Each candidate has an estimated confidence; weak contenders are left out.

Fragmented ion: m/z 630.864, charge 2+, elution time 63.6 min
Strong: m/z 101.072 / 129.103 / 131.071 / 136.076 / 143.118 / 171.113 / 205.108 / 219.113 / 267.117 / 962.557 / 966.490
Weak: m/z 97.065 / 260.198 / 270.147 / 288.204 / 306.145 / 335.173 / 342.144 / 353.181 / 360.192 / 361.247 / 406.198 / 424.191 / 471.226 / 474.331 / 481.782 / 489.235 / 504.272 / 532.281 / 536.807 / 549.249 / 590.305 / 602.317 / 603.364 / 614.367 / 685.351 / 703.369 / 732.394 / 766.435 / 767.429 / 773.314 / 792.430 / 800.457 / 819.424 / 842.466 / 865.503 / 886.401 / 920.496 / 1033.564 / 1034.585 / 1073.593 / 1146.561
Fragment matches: 260.198 [y2], 361.247 [y3], 474.331 [y4], 766.435 [y6], 865.503 [y7], 962.557 [y8], 481.782 [y8 2+], 171.113 [b2], 129.103 [y1-H2O], 1073.593 [y9-NH3], 536.807 [y9-H2O 2+], 143.118 [a2], 360.192 [internal PVY], 406.198 [internal YEI], 489.235 [internal PVYE], 602.317 [internal PVYEI], 703.369 [internal PVYEIT], 101.072 [imm Q], 136.076 [imm Y]
First choice: GLQPVYEITLK [99%]
Mods: none
Elemental formula: C59H97N13O17
Calculated monoisotopic mass: 1259.7125 Da
Intensity explained: 62%
Backbone bonds with an ion: 7 of 10
Precursor neutral mass: 1259.713 Da

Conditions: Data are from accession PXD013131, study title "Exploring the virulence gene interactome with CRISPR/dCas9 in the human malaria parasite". The biological source of the sample is Plasmodium falciparum 3D7. Recorded for this sample: strain: 3D7. The protease used was trypsin. Fragment spectra were generated by HCD and measured on Q Exactive HF-X.